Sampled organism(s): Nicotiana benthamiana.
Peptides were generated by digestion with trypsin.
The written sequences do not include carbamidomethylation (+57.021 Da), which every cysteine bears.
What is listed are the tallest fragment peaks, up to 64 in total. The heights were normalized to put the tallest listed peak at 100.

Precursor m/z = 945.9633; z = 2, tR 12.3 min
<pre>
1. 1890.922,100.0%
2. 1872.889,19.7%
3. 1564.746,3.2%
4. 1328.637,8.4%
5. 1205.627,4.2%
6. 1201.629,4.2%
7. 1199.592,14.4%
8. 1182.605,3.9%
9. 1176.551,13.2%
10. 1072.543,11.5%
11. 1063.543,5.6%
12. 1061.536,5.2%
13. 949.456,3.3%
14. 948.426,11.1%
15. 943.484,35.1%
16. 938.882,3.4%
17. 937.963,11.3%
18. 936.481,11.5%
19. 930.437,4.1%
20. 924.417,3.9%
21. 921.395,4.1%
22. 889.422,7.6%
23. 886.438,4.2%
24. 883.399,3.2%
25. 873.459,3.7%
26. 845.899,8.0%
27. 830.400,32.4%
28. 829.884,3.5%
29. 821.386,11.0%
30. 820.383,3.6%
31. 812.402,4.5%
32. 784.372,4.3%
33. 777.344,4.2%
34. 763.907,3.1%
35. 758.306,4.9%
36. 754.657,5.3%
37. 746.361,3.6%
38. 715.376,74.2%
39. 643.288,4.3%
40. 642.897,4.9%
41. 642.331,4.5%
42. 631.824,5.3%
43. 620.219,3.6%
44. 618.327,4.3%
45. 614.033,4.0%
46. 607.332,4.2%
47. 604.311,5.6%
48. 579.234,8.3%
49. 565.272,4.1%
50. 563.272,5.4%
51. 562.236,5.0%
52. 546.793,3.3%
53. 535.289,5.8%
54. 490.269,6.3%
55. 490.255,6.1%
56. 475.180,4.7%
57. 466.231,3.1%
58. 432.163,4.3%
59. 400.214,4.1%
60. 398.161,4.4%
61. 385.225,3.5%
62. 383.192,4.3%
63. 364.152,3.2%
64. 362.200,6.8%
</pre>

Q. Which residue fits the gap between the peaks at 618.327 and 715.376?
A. The interval measures 97.049 and matches proline (P), residue mass 97.053.

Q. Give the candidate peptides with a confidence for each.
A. ISQAYEQQIDPQQSQK, 0.99

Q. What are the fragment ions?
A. y3 362.20, y4 490.26, y5 618.33, y6 715.38, y7 830.40, y8 943.48, y10 1199.59, y11 1328.64, y12++ 746.36, y14++ 845.90, y15++ 889.42, b4 400.21, b5 563.27, b7 820.38, b8 948.43, b9 1061.54, b10 1176.55, y7-H2O 812.40, b4-NH3 383.19, b8-H2O 930.44, a5 535.29, precursor 1890.92, internal AYE 364.15